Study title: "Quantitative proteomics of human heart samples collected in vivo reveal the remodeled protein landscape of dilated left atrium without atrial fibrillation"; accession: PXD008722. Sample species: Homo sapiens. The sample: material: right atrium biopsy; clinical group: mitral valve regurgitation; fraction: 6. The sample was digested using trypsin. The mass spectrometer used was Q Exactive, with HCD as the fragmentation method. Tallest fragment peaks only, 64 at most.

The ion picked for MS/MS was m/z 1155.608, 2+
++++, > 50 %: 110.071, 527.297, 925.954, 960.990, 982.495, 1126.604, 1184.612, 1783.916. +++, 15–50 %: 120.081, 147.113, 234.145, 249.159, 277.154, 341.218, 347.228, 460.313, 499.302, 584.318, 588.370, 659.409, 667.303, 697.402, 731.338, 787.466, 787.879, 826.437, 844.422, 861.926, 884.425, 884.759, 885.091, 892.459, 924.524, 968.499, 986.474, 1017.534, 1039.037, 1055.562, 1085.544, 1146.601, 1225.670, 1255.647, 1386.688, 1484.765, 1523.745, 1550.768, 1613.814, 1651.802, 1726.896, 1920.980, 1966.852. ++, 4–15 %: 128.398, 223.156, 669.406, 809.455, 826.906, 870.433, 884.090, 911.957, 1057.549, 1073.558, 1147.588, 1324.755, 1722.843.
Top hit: YLLHGLEC(+57.02)VVAMHQAQLISK (very high)
Mods: carbamidomethylation on C8 | Formula: C103H168N28O28S2 | Calculated mass: 2309.2024 Da | Bonds covered: 18 of 19 | Protein match: Eukaryotic translation initiation factor 5 (EIF5, P55010) | Taxon: Homo sapiens | Neutral mass: 2309.201 Da | Residues the ladder does not order: Y1-L2
Matched peaks:
  110.07 immonium H
  147.11 y1
  234.15 y2
  249.16 a2
  277.15 b2
  347.23 y3
  460.31 y4
  499.30 a4
  527.30 b4
  584.32 b5
  588.37 y5
  659.41 y6
  669.41 a6
  697.40 b6
  787.47 y7
  826.44 b7
  861.93 b15++
  892.46 y16++
  924.52 y8
  925.95 b16++
  960.99 y17++
  982.50 b17++
  986.47 b8
  1017.53 y18++
  1039.04 b18++
  1055.56 y9
  1057.55 a9
  1073.56 b19-H2O++
  1085.54 b9
  1126.60 y10
  1146.60 precursor-H2O++
  1184.61 b10
  1225.67 y11
  1255.65 b11
  1386.69 b12
  1484.77 y13
  1523.75 b13
  1613.81 y14
  1651.80 b14
  1722.84 b15
  1726.90 y15
  1783.92 y16
  1920.98 y17